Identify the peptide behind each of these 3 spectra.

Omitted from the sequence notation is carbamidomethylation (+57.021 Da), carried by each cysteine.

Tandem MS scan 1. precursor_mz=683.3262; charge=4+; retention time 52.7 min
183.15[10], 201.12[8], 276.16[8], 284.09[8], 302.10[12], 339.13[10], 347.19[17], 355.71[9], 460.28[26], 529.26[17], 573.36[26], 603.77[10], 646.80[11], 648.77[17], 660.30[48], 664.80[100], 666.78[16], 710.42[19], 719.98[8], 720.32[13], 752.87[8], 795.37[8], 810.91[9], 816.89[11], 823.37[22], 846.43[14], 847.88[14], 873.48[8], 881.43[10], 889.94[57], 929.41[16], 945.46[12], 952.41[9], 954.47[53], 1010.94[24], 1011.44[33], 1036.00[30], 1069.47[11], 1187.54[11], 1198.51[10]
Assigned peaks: y2 = 276.16; y3 = 347.19; y4 = 460.28; y5 = 573.36; y6 = 710.42; y6^2 = 355.71; y7 = 873.48; y13^2 = 810.91; y14^2 = 846.43; y15^2 = 889.94; y16^2 = 954.47; y17^2 = 1036.00; y20^2 = 1187.54; b5 = 529.26; b6 = 660.30; b7 = 823.37; b8 = 952.41; b15^2 = 847.88; b16^2 = 929.41; b17^2 = 1010.94; b18^3 = 719.98; b20^3 = 795.37; y15-17^2 = 881.43; y16-18^2 = 945.46; int EGD-18 = 284.09; int EGD = 302.10; b18^3 iso1 = 720.32; b17^2 iso1 = 1011.44
Interpretation: KVEGDMYESANNRAEYYHLLAEK (99%)
Elemental formula: C119H180N32O40S | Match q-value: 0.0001

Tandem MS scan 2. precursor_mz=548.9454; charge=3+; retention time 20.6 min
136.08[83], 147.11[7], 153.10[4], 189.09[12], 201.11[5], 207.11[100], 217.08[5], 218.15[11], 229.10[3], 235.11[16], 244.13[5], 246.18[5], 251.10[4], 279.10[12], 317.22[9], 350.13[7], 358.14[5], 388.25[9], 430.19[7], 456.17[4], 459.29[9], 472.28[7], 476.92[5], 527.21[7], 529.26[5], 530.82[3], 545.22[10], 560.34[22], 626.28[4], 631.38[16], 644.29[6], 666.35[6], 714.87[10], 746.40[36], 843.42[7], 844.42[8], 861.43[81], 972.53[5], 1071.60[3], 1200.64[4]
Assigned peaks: y1 = 147.11; y2 = 246.18; y4 = 472.28; y8 = 972.53; y9 = 1071.60; y10 = 1200.64; y11^2 = 666.35; y12^2 = 714.87; y12^3 = 476.92; b2 = 217.08; a2 = 189.09
Interpretation: SEPMEVDEKKPEVK (90%)
Elemental formula: C70H117N17O26S | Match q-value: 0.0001

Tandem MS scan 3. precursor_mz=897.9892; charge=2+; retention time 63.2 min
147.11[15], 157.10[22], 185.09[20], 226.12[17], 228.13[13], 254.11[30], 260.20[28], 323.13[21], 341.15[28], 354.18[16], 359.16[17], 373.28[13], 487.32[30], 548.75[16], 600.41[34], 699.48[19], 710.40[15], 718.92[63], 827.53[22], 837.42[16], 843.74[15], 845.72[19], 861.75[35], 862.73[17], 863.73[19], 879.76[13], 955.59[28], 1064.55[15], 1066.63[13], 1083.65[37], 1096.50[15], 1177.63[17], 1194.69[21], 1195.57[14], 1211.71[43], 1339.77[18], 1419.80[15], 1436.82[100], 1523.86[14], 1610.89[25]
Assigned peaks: y1 = 147.11; y2 = 260.20; y3 = 373.28; y4 = 487.32; y5 = 600.41; y6 = 699.48; y7 = 827.53; y8 = 955.59; y9 = 1083.65; y10 = 1211.71; y11 = 1339.77; y12 = 1436.82; y12^2 = 718.92; y13 = 1523.86; y14 = 1610.89; b2 = 185.09; b4 = 359.16; b10 = 1096.50; b11 = 1195.57; y9-17 = 1066.63; y10-17 = 1194.69; y12-17 = 1419.80; y12-17^2 = 710.40; b3-18 = 254.11; b4-18 = 341.15; a2 = 157.10; int PQ = 226.12; int QV = 228.13; int PQQ = 354.18
Interpretation: SPSSPQQQQQVLNILK (99%)
Elemental formula: C77H131N23O26 | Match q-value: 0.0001

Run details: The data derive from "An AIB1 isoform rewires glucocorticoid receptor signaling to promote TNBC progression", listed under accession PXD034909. Taxon: Homo sapiens. Digest: trypsin. Instrument: Orbitrap Fusion Lumos; fragmentation: HCD.